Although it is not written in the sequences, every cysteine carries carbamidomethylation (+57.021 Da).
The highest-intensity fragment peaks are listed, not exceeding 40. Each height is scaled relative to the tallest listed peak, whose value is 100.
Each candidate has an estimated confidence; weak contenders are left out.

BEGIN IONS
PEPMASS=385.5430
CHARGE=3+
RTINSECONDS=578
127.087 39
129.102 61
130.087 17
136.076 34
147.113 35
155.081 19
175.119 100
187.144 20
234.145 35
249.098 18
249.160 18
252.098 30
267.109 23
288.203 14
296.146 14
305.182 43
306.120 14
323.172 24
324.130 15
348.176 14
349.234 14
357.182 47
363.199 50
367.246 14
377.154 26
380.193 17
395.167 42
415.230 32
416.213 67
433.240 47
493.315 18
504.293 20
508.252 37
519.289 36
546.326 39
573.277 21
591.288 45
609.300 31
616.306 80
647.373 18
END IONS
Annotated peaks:
147.113,y1
234.145,y2
305.182,y3
433.240,y4
546.326,y5
647.373,y6
267.109,b2
324.130,b3
395.167,b4
508.252,b5
609.300,b6
129.102,y1-H2O
130.087,y1-NH3
415.230,y4-H2O
416.213,y4-NH3
249.098,b2-H2O
306.120,b3-H2O
377.154,b4-H2O
591.288,b6-H2O
296.146,b6-H2O^2
Interpretation: EHGAITLQASK (very strong)
Mods: none
Elemental formula: C49H83N15O17
Theoretical neutral mass: 1153.6091 Da
Explained intensity: 51%
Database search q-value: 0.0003
Precursor neutral mass: 1153.607 Da

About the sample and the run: Enzyme: trypsin. Fragmentation by HCD.